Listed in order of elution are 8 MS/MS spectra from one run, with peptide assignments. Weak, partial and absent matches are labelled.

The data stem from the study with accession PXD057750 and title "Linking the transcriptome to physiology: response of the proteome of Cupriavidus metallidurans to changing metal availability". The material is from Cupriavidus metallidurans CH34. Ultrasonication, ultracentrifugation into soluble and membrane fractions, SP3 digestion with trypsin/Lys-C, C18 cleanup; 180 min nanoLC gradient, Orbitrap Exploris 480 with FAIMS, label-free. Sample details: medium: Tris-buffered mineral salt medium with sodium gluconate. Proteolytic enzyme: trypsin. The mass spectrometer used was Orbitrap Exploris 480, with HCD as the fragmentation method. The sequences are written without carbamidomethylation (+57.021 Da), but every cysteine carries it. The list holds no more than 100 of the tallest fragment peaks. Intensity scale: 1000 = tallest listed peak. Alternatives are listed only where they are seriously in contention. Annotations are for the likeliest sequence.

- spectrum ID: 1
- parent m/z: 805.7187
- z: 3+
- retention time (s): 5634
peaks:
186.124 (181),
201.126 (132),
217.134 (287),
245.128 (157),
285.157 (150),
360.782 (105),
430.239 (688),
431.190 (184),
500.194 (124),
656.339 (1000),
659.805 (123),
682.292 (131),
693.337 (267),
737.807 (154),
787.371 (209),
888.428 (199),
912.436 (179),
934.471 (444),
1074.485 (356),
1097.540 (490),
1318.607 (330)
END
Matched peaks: 217.134 [internal-PF-CO], 245.128 [internal-PF], 430.239 [y4], 431.190 [internal-PFGE], 656.339 [y6], 659.805 [y12 2+], 693.337 [b6], 787.371 [y7], 888.428 [y8], 934.471 [b8], 1074.485 [y10], 1097.540 [b9], 1318.607 [y12]
Rank 1: NALEHQLQYPFGETMPEPGTR
Chance of being right: 90%
Error: +0.7 ppm

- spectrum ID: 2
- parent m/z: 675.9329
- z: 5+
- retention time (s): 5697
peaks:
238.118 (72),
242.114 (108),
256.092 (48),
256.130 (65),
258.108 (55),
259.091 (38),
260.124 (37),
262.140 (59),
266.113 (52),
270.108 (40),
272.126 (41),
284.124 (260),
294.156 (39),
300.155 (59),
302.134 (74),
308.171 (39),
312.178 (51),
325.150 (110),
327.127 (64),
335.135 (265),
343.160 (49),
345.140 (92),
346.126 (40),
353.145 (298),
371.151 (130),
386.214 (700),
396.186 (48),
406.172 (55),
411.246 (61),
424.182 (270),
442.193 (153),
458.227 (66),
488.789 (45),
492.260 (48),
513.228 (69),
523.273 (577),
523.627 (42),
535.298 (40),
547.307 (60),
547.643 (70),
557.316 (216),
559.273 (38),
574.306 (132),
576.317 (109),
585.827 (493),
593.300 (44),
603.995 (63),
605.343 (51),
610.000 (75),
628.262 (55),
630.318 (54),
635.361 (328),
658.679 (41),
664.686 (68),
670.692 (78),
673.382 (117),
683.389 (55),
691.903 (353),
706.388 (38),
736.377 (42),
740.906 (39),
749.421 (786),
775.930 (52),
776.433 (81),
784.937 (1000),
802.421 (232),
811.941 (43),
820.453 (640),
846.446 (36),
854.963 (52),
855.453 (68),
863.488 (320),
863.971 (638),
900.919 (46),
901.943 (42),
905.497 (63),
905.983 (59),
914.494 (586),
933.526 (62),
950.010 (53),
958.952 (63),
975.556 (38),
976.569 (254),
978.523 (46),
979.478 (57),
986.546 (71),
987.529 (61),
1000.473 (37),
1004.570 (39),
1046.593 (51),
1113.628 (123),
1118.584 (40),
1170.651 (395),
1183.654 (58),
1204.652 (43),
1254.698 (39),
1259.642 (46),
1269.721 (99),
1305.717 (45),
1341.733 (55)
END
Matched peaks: 312.178 [y2], 411.246 [y3], 535.298 [y9-H2O 2+], 574.306 [y4], 593.300 [y10-NH3 2+], 630.318 [y11 2+], 673.382 [y5], 802.421 [y6], 900.919 [y17-NH3 2+], 958.952 [b19 2+], 986.546 [y8], 1000.473 [b20-H2O 2+], 1259.642 [y11]
Rank 1: AQLQDHLATFAHPAGEGGDTVGDTAIEVYVHR
Chance of being right: 90%
Error: +0.0 ppm

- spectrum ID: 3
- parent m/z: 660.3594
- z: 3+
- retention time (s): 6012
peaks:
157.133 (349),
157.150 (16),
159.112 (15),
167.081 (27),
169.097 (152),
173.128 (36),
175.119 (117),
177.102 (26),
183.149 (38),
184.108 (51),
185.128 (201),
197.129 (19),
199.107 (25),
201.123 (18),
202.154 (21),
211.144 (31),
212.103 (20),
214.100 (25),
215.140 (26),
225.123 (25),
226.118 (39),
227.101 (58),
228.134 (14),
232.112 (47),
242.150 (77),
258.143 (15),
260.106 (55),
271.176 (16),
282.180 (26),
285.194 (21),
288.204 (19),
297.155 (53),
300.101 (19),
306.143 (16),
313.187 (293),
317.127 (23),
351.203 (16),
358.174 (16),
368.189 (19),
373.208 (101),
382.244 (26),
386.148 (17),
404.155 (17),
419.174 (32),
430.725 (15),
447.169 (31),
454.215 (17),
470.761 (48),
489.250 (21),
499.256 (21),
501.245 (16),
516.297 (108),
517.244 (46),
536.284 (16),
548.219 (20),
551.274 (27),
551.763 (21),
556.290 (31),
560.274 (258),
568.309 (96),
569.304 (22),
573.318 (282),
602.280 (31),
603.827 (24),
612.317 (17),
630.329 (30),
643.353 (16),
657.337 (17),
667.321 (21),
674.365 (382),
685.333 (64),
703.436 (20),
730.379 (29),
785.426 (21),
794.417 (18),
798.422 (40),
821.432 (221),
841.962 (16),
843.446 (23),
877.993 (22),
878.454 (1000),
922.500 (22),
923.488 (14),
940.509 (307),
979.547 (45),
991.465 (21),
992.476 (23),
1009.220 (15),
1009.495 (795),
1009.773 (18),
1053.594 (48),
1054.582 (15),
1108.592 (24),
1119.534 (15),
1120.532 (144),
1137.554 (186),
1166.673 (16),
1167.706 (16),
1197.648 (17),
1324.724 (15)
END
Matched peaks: 226.118 [b3], 258.143 [y2-H2O], 297.155 [b4], 373.208 [y3], 470.761 [y8 2+], 602.280 [y5], 730.379 [y6], 785.426 [y15 2+], 841.962 [y16 2+], 843.446 [y7], 922.500 [y8-H2O], 923.488 [y8-NH3], 940.509 [y8], 1053.594 [y9], 1166.673 [y10], 1324.724 [y12]
Rank 1: GAPAIGGMSALIPIKNDPEK
Chance of being right: 90%
Error: +0.3 ppm
Another precursor seems to contribute: ALQMGFTGPMLR [z=2] - 175.119 [y1], 185.128 [b2], 288.204 [y2], 313.187 [b3], 501.245 [b5], 516.297 [y4], 573.318 [y5], 674.365 [y6], 821.432 [y7], 878.454 [y8], 1009.495 [y9], 1137.554 [y10]

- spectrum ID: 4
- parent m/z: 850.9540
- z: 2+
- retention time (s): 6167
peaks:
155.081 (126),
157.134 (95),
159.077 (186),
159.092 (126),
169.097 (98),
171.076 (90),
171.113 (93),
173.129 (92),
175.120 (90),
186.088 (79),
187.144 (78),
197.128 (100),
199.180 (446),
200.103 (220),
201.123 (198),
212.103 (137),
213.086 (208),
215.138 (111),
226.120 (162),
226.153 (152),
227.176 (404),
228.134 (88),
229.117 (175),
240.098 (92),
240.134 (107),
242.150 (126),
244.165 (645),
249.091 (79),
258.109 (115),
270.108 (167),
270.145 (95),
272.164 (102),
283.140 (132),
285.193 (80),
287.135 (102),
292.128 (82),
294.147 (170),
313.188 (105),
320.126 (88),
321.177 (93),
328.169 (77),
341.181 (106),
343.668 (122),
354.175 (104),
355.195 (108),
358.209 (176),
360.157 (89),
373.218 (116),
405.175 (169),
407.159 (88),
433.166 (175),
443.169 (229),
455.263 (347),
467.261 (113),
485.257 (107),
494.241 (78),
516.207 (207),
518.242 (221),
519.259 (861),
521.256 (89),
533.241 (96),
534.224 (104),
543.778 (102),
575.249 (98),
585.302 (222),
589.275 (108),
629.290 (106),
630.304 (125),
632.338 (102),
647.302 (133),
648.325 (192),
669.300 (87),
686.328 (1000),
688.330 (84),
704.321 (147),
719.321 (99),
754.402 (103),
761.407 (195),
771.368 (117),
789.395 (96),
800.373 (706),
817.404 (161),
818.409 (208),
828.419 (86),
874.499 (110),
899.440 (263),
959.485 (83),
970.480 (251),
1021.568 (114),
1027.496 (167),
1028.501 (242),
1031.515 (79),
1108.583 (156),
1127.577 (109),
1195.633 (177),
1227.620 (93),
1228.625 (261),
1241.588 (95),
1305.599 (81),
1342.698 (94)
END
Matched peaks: 159.092 [imm W], 199.180 [a2], 227.176 [b2], 294.147 [y2], 405.175 [y3-NH3], 455.263 [y4-CH4SO], 519.259 [y4], 632.338 [y5], 688.330 [y12 2+], 754.402 [y7-CH4SO], 818.409 [y7], 1031.515 [y9]
Rank 1: LIVSAWNVGEIPQM(+15.99)K
Chance of being right: 98%
Error: -1.9 ppm
Another precursor seems to contribute: AAPDGYTIGISTVSTM(+15.99)AVNPACNPK [z=3] - 240.134 [b3], 244.165 [y2], 358.209 [y3], 589.275 [y5], 686.328 [y6], 800.373 [y7], 899.440 [y8], 959.485 [b10], 970.480 [y9]

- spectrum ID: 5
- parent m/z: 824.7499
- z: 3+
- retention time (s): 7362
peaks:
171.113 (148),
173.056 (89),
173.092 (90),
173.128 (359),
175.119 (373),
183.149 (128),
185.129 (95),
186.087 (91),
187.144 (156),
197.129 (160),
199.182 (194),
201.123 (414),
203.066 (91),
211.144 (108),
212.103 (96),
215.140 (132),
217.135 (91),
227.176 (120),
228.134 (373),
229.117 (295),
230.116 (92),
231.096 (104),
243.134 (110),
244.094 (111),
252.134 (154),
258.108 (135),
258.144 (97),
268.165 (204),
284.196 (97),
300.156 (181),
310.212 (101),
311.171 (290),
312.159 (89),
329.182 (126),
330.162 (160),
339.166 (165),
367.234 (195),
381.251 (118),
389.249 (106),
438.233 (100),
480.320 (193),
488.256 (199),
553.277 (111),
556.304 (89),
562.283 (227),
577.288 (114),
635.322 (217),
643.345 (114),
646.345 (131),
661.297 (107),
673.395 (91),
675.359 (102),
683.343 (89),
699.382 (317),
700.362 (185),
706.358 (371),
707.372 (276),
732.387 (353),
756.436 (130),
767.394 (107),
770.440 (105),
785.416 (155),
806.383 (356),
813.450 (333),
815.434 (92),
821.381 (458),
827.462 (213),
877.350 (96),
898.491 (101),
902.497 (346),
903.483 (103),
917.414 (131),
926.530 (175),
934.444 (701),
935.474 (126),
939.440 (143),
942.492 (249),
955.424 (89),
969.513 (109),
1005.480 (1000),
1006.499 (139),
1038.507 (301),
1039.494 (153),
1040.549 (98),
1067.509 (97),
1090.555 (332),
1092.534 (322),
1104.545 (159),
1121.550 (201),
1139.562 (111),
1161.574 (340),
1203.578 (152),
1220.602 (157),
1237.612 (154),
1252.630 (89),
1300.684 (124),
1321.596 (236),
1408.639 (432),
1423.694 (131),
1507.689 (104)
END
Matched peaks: 175.119 [y1], 228.134 [b2], 488.256 [y5], 635.322 [y6], 706.358 [y7], 767.394 [y15 2+], 821.381 [y8], 939.440 [b9], 969.513 [y19-H2O 2+], 1038.507 [b10], 1092.534 [y11], 1121.550 [b11-H2O], 1139.562 [b11], 1203.578 [y12-NH3], 1220.602 [y12], 1252.630 [b12]
Rank 1: VQMSAVHDAVTLQSALDAFGQAGR
Chance of being right: 90%
Error: +2.1 ppm

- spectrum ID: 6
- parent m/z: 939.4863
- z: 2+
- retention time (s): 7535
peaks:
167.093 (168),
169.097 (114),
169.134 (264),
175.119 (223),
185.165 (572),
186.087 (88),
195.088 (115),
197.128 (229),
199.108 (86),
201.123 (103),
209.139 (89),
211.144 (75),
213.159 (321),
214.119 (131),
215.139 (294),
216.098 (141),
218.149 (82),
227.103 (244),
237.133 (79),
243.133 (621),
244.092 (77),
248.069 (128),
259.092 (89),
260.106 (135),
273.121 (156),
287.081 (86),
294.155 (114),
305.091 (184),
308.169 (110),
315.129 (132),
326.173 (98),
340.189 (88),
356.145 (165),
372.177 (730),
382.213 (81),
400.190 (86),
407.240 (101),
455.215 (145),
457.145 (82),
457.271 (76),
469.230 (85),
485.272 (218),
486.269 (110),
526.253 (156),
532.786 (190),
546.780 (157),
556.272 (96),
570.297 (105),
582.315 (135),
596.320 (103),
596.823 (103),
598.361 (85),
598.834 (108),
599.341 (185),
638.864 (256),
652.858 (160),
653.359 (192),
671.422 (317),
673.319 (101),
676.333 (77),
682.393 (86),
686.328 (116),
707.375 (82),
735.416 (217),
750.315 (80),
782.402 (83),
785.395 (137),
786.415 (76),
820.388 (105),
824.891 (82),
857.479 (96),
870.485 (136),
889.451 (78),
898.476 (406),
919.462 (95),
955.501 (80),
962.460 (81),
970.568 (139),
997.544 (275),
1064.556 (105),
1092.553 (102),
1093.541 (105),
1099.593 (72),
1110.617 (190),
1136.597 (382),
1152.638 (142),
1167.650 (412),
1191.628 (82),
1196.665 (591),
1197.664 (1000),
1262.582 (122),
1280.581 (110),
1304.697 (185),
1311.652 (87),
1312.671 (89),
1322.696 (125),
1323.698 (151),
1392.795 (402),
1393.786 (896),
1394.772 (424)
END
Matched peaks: 201.123 [y2-NH3], 214.119 [b3], 218.149 [y2], 556.272 [b6], 682.393 [y6], 1136.597 [y10], 1304.697 [y12-H2O], 1322.696 [y12], 1323.698 [y12 isotope]
Rank 1: AAAENVSVPEEVAFFVAK
Chance of being right: 90%
Error: +0.5 ppm
Another precursor seems to contribute: IEELPVPELADGQVLVR [z=2] - 175.119 [y1], 243.133 [b2], 372.177 [b3], 582.315 [b5], 671.422 [y6], 857.479 [y8], 970.568 [y9], 1196.665 [y11]

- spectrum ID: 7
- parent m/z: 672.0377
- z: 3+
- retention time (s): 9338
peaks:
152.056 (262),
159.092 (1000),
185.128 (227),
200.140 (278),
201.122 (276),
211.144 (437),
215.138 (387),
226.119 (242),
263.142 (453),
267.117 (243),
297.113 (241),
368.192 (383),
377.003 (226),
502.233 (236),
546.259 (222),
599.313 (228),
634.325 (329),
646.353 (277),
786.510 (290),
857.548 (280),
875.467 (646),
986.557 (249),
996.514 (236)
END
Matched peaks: 200.140 [b2], 201.122 [y2-NH3], 599.313 [b6], 634.325 [y6], 875.467 [y9]
Rank 1: AKAEQALNVTLGAIMDAVAK
Chance of being right: 60%
Could also be: anything else 40%

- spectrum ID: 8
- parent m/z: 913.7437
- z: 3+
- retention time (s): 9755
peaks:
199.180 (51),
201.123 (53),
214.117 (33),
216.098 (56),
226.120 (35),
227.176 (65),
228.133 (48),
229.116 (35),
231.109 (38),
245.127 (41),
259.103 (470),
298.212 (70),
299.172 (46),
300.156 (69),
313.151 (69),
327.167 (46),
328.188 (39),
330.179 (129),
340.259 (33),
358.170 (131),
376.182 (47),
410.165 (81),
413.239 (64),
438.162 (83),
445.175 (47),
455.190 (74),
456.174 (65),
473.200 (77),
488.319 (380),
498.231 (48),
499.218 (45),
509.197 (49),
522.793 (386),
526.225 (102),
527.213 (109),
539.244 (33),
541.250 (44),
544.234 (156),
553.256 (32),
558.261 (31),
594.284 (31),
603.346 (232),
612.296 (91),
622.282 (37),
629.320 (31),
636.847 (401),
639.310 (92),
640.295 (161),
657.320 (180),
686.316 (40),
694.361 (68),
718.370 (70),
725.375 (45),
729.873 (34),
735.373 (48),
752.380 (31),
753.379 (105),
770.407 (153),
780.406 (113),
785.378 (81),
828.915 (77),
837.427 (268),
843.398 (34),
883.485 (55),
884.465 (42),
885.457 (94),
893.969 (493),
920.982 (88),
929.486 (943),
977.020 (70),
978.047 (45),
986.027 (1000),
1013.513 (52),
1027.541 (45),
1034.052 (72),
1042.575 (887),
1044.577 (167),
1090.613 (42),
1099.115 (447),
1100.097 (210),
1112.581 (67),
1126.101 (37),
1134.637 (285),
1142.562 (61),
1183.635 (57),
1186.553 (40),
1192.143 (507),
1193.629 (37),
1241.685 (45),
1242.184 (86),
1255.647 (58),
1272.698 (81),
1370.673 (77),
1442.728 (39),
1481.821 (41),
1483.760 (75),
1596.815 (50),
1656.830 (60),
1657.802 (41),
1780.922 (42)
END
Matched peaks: 358.170 [y3-H2O], 376.182 [y3], 539.244 [y4], 686.316 [y5], 785.378 [y6], 884.465 [y7], 1013.513 [y8], 1112.581 [y9], 1193.629 [y10-H2O]
Rank 1: DSMGDSLNYLEDGMVVEVVFYNDK
Chance of being right: 90%
Error: +0.0 ppm
Another precursor seems to contribute: SGNVDALLLALNTADLDAVRDDLLSR [z=3] - 259.103 [b3], 473.200 [b5], 488.319 [y4], 544.234 [b6], 603.346 [y5], 657.320 [b7], 718.370 [y6], 770.407 [b8], 883.485 [b9], 1044.577 [y9], 1272.698 [y11]